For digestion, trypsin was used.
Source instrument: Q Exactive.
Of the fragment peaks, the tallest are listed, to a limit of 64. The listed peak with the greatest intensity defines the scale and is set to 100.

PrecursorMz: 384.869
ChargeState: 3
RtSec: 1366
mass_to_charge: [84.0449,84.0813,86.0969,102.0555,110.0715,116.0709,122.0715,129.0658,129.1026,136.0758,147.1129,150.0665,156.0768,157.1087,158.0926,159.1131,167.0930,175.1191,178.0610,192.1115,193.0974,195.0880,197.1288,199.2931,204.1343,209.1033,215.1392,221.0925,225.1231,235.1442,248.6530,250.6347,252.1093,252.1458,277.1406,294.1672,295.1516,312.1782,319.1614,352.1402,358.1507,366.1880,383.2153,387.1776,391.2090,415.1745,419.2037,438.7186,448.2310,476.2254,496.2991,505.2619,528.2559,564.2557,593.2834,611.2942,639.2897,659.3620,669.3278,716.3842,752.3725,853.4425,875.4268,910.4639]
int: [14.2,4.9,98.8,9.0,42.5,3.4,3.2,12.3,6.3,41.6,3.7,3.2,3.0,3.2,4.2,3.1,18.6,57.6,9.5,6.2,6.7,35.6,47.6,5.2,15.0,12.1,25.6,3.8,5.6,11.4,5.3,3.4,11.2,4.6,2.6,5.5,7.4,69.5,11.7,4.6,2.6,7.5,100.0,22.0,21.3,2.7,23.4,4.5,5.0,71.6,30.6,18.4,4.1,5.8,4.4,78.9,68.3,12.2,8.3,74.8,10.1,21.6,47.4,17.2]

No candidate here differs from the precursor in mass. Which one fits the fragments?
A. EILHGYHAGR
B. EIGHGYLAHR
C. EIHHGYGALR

It is B, EIGHGYLAHR. Matched b and y ions per candidate: 2 for A, 10 for B and 2 for C.

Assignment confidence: 99%
Fragment assignments: 84.0449 [immonium E-H2O] | 86.0969 [immonium L/I] | 102.0555 [a1] | 110.0715 [immonium H] | 136.0758 [immonium Y] | 157.1087 [y1-H2O] | 158.0926 [y1-NH3] | 167.0930 [int. GH-CO] | 175.1191 [y1] | 192.1115 [y3^2] | 193.0974 [int. GY-CO] | 195.0880 [int. GH] | 209.1033 [int. AH] | 215.1392 [a2] | 221.0925 [int. GY] | 225.1231 [b2-H2O] | 248.6530 [y4^2] | 252.1093 [int. GHG] | 294.1672 [y2-H2O] | 295.1516 [y2-NH3] | 312.1782 [y2] | 358.1507 [int. HGY] | 366.1880 [y3-NH3] | 383.2153 [y3] | 415.1745 [int. GHGY] | 419.2037 [b4-H2O] | 476.2254 [b5-H2O] | 496.2991 [y4] | 639.2897 [b6-H2O] | 659.3620 [y5] | 716.3842 [y6] | 752.3725 [b7-H2O] | 853.4425 [y7] | 910.4639 [y8]